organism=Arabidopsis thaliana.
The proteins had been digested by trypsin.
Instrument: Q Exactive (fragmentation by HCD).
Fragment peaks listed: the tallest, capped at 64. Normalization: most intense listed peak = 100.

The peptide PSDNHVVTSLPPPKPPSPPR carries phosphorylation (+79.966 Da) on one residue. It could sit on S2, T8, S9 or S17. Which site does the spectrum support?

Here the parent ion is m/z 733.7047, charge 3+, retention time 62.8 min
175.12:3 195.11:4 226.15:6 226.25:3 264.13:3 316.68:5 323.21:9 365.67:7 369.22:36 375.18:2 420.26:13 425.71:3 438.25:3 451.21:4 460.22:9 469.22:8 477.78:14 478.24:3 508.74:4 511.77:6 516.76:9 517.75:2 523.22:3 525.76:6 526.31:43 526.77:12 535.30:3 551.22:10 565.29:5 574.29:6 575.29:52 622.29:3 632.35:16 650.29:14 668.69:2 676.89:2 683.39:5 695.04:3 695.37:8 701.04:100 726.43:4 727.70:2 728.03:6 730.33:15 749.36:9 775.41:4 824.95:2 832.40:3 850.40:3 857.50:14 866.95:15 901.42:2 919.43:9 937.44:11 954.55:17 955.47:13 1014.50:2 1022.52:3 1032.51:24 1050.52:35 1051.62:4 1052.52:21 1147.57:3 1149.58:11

The modification is located at S17, i.e. PSDNHVVTSLPPPKPPS[Phospho]PPR. The assignment to S17 agrees with y10^2 at 575.29, y6 at 730.33 and b10 at 1050.52, while the assignment to S9 does not. Fits S17, not T8: y10^2 at 575.29, y6 at 730.33 and b10 at 1050.52. The evidence from y10^2 at 575.29, y6 at 730.33 and b10 at 1050.52 fits S17 and not S2.

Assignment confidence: 99%
Peaks accounted for: 175.12 = y1 | 195.11 = int(PP) | 226.15 = int(PK) | 316.68 = y6-H3PO4^2 | 323.21 = int(PPK) | 365.67 = y6^2 | 369.22 = y3 | 375.18 = b7^2 | 420.26 = int(PPPK) | 425.71 = b8^2 | 438.25 = y4-H3PO4 | 460.22 = b9-H2O^2 | 469.22 = b9^2 | 477.78 = y9-H3PO4^2 | 478.24 = y8^2 | 516.76 = b10-H2O^2 | 523.22 = a5 | 525.76 = b10^2 | 526.31 = y10-H3PO4^2 | 526.77 = y9^2 | 535.30 = y5-H3PO4 | 551.22 = b5 | 565.29 = b11-H2O^2 | 574.29 = b11^2 | 575.29 = y10^2 | 622.29 = a6 | 632.35 = y6-H3PO4 | 650.29 = b6 | 676.89 = y13-H3PO4^2 | 701.04 = p-H3PO4^3 | 726.43 = y14-H3PO4^2 | 727.70 = p-H2O^3 | 728.03 = p-NH3^3 | 730.33 = y6 | 749.36 = b7 | 775.41 = y14^2 | 824.95 = y15^2 | 832.40 = b8-H2O | 850.40 = b8 | 857.50 = y8-H3PO4 | 866.95 = b17-H3PO4^2 | 919.43 = b9-H2O | 937.44 = b9 | 954.55 = y9-H3PO4 | 955.47 = y8 | 1022.52 = a10 | 1032.51 = b10-H2O | 1050.52 = b10 | 1147.57 = b11 | 1149.58 = y10